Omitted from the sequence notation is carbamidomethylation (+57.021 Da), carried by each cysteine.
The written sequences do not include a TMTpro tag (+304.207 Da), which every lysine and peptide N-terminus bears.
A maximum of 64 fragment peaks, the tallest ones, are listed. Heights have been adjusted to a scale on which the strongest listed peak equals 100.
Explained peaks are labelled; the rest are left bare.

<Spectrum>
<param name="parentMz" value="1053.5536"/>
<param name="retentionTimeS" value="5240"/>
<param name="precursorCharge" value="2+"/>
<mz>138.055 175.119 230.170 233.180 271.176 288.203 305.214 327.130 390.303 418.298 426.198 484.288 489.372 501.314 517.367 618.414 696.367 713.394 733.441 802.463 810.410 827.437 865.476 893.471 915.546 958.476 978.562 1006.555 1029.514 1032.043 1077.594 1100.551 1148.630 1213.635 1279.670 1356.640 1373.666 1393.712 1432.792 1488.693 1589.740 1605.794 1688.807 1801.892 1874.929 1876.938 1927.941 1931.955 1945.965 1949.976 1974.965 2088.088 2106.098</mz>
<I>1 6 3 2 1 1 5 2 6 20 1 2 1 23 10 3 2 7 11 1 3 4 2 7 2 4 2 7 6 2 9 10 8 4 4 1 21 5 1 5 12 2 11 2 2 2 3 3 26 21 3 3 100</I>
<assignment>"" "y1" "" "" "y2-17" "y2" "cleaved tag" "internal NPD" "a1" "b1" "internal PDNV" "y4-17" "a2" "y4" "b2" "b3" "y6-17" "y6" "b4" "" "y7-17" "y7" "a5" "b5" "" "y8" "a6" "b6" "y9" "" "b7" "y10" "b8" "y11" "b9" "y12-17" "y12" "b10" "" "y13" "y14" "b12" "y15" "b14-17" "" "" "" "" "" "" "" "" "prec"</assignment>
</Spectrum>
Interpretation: LVTDCIAAMNPDNVLR (0.99)
Mods: only the fixed ones
Bond coverage: 13 of 15
From protein: 3'(2'),5'-bisphosphate nucleotidase 1 (Bpnt1, Q9Z1N4)
Protein positions: 202-217
Organism: Rattus norvegicus
Observed mass: 2105.093 Da

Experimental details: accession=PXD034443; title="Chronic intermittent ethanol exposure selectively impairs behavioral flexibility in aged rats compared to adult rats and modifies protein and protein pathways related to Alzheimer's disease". Sample source (organism): Rattus norvegicus. Sample details: material: hippocampus; time: aged (70 weeks old at start); tmt mix: ethanol gavage and water gavage rats; fraction: 17. Proteolytic enzyme: trypsin. Which instrument? Q Exactive HF.